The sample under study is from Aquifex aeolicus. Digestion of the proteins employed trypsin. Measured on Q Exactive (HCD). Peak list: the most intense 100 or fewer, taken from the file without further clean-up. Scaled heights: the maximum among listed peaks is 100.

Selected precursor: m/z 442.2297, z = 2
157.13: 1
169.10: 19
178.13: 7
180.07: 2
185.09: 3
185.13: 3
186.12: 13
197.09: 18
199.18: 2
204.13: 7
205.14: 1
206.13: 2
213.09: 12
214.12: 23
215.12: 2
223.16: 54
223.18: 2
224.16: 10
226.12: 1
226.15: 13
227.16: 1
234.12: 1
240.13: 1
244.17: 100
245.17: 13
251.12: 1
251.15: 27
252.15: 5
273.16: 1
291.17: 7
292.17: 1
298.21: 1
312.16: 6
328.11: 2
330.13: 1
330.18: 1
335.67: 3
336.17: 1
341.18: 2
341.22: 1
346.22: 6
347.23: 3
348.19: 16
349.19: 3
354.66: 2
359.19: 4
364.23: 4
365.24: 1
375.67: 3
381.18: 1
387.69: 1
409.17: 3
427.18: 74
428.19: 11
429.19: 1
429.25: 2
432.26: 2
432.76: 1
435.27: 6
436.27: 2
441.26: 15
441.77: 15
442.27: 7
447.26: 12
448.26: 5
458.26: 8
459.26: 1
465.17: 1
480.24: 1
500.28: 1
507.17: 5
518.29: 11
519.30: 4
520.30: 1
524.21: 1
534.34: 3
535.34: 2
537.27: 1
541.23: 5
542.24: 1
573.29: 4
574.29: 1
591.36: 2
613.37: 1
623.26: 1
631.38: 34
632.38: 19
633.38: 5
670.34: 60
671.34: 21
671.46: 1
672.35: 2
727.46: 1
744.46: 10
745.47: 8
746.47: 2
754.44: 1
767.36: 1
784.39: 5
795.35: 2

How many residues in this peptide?
Residue count: 8.

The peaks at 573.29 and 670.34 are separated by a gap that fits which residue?
Peak-to-peak difference 97.05; matches proline (P), residue mass 97.05.

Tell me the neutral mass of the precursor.
Computed: 882.445 Da. Method: (m/z − 1.00728) × 2.

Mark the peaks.
| m/z | ion |
|---|---|
| 186.12 | a_2 |
| 197.09 | b_2-17 |
| 214.12 | b_2 |
| 215.12 | b_2+i |
| 226.15 | y_2-18 |
| 227.16 | y_2-18+i |
| 244.17 | y_2 |
| 245.17 | y_2+i |
| 312.16 | int. PDV |
| 335.67 | y_6^2 |
| 336.17 | y_6^2+i |
| 341.18 | y_3-18 |
| 359.19 | y_3 |
| 409.17 | b_4-17 |
| 427.18 | int. PDVD |
| 428.19 | int. PDVD+i |
| 429.19 | int. PDVD+2i |
| 458.26 | y_4 |
| 459.26 | y_4+i |
| 573.29 | y_5 |
| 574.29 | y_5+i |
| 623.26 | b_6-17 |
| 670.34 | y_6 |
| 671.34 | y_6+i |
| 672.35 | y_6+2i |
| 767.36 | y_7-17 |
| 784.39 | y_7 |

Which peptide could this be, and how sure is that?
{"VNPDVDPK": 0.99}
Probable co-eluting peptide: HIIAVGSGK (2+), giving y_2 204.13, b_2 251.15, y_3 291.17, y_4 348.19, b_3 364.23, b_4 435.27, y_5 447.26, y_6 518.29, b_5 534.34, b_6 591.36, y_7 631.38, y_8 744.46